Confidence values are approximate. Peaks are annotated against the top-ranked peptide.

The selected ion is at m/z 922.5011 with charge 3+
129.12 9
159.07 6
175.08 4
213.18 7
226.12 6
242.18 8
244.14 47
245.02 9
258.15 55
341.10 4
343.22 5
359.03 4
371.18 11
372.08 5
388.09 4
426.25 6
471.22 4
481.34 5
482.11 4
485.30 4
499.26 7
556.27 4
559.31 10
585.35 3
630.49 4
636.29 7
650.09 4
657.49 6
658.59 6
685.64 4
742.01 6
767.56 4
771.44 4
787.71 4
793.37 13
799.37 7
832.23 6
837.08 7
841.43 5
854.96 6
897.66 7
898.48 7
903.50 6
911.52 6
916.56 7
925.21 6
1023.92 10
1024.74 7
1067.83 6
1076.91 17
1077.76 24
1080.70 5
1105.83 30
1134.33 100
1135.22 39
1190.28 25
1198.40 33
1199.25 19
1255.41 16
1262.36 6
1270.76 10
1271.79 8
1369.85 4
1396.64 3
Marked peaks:
244.14  y2 +PK
559.31  y5 +TVD
771.44  y7 +LV
1270.76  y12
1369.85  y13 +V
685.64  y13(2+)
742.01  y14(2+) +I
1076.91  y20(2+)
1105.83  y21(2+) +G
1134.33  y22(2+) +G
1198.40  y23(2+) +Q
159.07  b2 +TG
258.15  b3 +V
371.18  b4 +L
499.26  b5 +Q
556.27  b6 +G
1396.64  b14
129.12  y1-H2O
226.12  y2-H2O
341.10  y3-H2O
911.52  y17-H2O(2+)
481.34  b5-H2O
343.22  a4
585.35  a7
793.37  y23-H2O(3+) or y23-NH3(3+)
1271.79  y12 iso1
First choice: TGVLQGGPESEVEIVKGSQVLVTVDPK [secure, 99%]
Modified residues: none; Chemical formula: C121H205N31O42; Calculated mass: 2764.4858 Da; Mass error: -1.6 ppm; Share of listed intensity explained: 57%; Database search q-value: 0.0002; Protein: Pyruvate kinase PKLR (Pklr, P53657); Protein positions: 164-190; Neutral mass: 2764.481 Da

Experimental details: In terms of species, the sample is from Mus musculus. The digest was prepared with trypsin. Fragmentation was done with HCD. MS2 resolution: low (0.5 m/z tolerance).